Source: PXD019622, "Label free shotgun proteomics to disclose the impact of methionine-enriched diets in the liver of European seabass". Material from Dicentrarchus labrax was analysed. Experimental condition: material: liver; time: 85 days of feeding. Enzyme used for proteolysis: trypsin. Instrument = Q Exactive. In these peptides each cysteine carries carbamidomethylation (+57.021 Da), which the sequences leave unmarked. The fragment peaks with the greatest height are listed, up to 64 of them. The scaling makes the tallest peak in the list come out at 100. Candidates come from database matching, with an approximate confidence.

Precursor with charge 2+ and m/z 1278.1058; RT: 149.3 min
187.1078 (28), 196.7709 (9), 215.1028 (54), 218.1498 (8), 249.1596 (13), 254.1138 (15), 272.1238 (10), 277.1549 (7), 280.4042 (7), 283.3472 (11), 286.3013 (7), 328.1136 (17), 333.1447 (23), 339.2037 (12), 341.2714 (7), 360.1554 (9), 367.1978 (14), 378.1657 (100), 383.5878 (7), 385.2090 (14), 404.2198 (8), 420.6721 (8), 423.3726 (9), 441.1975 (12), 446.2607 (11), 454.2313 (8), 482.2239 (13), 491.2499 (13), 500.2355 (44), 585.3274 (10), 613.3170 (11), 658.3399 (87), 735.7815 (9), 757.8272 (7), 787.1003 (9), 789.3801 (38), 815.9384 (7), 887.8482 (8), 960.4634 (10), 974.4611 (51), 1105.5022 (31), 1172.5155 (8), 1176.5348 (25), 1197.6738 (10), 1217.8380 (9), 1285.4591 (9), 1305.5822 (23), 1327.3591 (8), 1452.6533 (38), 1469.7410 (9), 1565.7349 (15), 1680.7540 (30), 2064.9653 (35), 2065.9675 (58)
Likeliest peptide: DVYLPSSIDIFEAMGQMPDDIAK
Confidence: 99%
Mods: none
Molecular formula: C113H175N25O38S2
Precursor error: -0.0 ppm
Backbone bonds with an ion: 14 of 22
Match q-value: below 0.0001
Protein match: Retinol dehydrogenase (rdh8a, A0A8P4PWK9)
Position in protein: 220-242
Neutral mass: 2554.197 Da
Order not fixed by the main ion series: D1-V2, P5-I8, G15-Q16, P18-D19, D20-I21, A22-K23
Peak identities:
378.1657,b(3)
658.3399,y(6)
2065.9675,y(19) M+1
215.1028,b(2)
974.4611,y(9)
500.2355,int(PSSID)
789.3801,y(7)
1452.6533,y(13)
2064.9653,y(19)
1105.5022,y(10)
1680.7540,y(15)
187.1078,a(2)
1176.5348,y(11)
1305.5822,y(12)
328.1136,int(PDD)
1565.7349,y(14)
254.1138,int(PSS-H2O)
385.2090,int(LPSS)
491.2499,b(4)
249.1596,int(YL-CO)
441.1975,int(PDDI)
613.3170,int(PSSIDI)
446.2607,y(4)
272.1238,int(PSS)
360.1554,b(3)-H2O
218.1498,y(2)
277.1549,int(YL)